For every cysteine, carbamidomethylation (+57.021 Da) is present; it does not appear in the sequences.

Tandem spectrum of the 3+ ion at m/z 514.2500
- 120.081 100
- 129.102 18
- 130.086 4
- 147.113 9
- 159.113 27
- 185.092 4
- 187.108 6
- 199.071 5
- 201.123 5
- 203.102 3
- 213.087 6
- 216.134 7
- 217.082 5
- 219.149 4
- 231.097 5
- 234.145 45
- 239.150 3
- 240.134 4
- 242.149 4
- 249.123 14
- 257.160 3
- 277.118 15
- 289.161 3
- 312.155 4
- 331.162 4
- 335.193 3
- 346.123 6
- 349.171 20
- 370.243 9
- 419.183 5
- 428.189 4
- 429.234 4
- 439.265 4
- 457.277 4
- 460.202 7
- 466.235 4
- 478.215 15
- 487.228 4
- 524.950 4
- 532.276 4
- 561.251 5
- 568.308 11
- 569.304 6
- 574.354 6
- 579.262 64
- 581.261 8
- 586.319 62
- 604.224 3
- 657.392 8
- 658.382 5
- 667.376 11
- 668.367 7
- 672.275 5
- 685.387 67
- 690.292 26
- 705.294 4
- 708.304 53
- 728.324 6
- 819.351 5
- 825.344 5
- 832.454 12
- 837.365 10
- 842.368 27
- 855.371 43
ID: KQLSEVFETEDSK picked at isotope +1
Confidence: 90%
Alternative assignments: none
Modifications: none
Calculated mass: 1538.7464 Da
Share of listed intensity explained: 82%
Protein: Cell division cycle-associated protein 3 (CDCA3, Q99618)
Position in protein: 91-103
Species: Homo sapiens
Observed mass: 1539.728 Da (M+1 peak)
Order not fixed by the main ion series: K1-Q2
Marked peaks: 147.113: y1; 234.145: y2; 349.171: y3; 478.215: y4; 579.262: y5; 708.304: y6; 855.371: y7; 428.189: y7++; 257.160: b2; 370.243: b3; 457.277: b4; 586.319: b5; 685.387: b6; 832.454: b7; 129.102: y1-H2O; 130.086: y1-NH3; 216.134: y2-H2O; 331.162: y3-H2O; 460.202: y4-H2O; 231.097: y4-NH3++; 561.251: y5-H2O; 690.292: y6-H2O; 837.365: y7-H2O; 419.183: y7-H2O++; 239.150: b2-H2O; 240.134: b2-NH3; 120.081: b2-H2O++; 439.265: b4-H2O; 568.308: b5-H2O; 667.376: b6-H2O; 668.367: b6-NH3; 657.392: a6; 199.071: internal SE-H2O; 201.123: internal LS; 217.082: internal SE; 242.149: internal QL; 249.123: internal FE-CO; 277.118: internal FE; 346.123: internal TED; 429.234: internal LSEV

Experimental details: Sample origin: Homo sapiens. These are HCD spectra.